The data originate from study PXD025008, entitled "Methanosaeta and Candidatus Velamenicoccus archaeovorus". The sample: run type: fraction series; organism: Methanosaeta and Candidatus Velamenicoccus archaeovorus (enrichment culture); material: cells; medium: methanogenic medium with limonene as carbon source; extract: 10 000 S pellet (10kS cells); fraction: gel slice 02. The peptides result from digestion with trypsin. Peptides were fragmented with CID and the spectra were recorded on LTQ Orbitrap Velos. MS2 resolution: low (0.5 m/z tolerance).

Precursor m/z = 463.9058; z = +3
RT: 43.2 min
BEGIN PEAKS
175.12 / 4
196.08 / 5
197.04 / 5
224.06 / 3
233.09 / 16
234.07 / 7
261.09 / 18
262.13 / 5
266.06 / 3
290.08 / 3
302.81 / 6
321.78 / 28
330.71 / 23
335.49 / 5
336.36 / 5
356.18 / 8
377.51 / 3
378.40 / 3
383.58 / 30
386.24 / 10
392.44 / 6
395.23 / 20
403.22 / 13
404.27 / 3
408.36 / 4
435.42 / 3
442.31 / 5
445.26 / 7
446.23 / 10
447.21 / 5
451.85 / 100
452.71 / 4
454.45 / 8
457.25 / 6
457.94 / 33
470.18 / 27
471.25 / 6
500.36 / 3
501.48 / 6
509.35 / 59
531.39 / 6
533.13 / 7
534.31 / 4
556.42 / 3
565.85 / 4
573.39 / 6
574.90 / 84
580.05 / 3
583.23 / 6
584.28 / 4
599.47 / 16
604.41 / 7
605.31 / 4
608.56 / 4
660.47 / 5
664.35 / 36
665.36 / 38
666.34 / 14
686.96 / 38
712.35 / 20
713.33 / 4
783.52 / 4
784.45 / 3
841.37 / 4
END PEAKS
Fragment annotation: 175.12 -> y1 +R, 290.08 -> y2 +D, 403.22 -> y3 +L, 531.39 -> y4 +K, 660.47 -> y5 +E, 330.71 -> y5++, 395.23 -> y6++ +E, 451.85 -> y7++ +L, 509.35 -> y8++ +D, 574.90 -> y9++ +M, 383.58 -> y9+++, 321.78 -> y5-H2O++, 470.18 -> b4-H2O, 712.35 -> b6-H2O, 599.47 -> b10-H2O++, 386.24 -> y3-NH3 or y6-H2O++, 457.94 -> precursor-H2O+++, 404.27 -> y3 isotope, 713.33 -> b6-H2O isotope
Candidates, best first:
  QIMDLEEKLDR (prob. 99%)
Formula: C58H100N16O21S | Cleavages seen: 9 of 10